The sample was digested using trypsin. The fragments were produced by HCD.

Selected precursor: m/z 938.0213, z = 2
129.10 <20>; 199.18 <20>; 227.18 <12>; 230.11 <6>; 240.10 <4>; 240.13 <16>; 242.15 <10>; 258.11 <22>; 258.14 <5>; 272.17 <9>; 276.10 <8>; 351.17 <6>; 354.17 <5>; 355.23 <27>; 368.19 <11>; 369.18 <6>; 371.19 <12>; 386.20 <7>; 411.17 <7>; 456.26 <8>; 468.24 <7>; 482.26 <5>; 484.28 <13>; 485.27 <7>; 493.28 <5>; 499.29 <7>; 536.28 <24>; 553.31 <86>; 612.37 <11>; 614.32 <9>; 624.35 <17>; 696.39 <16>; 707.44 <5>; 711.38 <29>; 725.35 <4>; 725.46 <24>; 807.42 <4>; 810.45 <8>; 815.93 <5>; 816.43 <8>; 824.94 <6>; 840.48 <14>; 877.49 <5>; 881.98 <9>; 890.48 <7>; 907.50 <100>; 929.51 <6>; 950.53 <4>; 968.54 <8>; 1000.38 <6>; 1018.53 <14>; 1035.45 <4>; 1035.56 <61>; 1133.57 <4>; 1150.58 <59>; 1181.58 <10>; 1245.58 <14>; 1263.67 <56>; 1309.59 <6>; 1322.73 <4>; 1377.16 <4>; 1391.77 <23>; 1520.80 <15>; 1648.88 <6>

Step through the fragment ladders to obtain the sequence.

Precursor: m/z 938.0213; charge: 2+; neutral mass: 1874.028 Da.

The y-ion series, read from the C-terminus, with a start of 19.018 (water plus a proton):
y2 272.17: +253.15 = maybe P + R; order not shown
y4 456.26: +184.09 = maybe P + S; order not shown
y5 553.31: +97.05 = P
y6 624.35: +71.04 = A
y7 711.38: +87.03 = S
y8 810.45: +99.07 = V
y9 907.50: +97.05 = P
y10 1035.56: +128.06 = Q
y11 1150.58: +115.02 = D
y12 1263.67: +113.09 = L/I
y13 1391.77: +128.10 = K
y14 1520.80: +129.03 = E
y15 1648.88: +128.08 = Q
The last y ion falls 226.16 short of MH+, which corresponds to perhaps L/I + L/I

b series, N-terminal residue first, counted from a proton (1.007):
b2 227.18: +226.17 = perhaps L/I + L/I
b3 355.23: +128.05 = Q
b4 484.28: +129.05 = E
b5 612.37: +128.09 = K
b6 725.46: +113.09 = L/I
b7 840.48: +115.02 = D
b8 968.54: +128.06 = Q
b(n) 1322.73: +354.19 = a gap, left open

Combined: [226.17 Da]QEKLDQPVSAP[184.09 Da][253.15 Da]. These steps give only the mass of each gap. I and L are not distinguished.

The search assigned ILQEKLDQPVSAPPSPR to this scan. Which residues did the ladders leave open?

IL accounts for the 226.17 gap (calc. 226.168).
PS accounts for the 184.09 gap (calc. 184.085).
PR accounts for the 253.15 gap (calc. 253.154).
Peptide mass: 1874.026 Da (calculated).

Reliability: 99%
Peak annotations:
mz,ion
199.18,a2
227.18,b2
230.11,internal QE-28
240.10,internal QE-18
240.13,internal EK-18
242.15,internal LQ
258.11,internal QE
258.14,internal EK
272.17,y2
355.23,b3
368.19,internal QEK-18
371.19,internal LQE
386.20,internal QEK
456.26,y4
484.28,b4
485.27,internal KLDQ
499.29,internal LQEK
536.28,y5-17
553.31,y5
612.37,b5
624.35,y6
696.39,y13^2
707.44,b6-18
711.38,y7
725.46,b6
810.45,y8
815.93,y15-18^2
816.43,y15-17^2
824.94,y15^2
840.48,b7
890.48,y9-17
907.50,y9
929.51,prec-17^2
950.53,b8-18
968.54,b8
1018.53,y10-17
1035.56,y10
1150.58,y11
1263.67,y12
1322.73,b12
1391.77,y13
1520.80,y14
1648.88,y15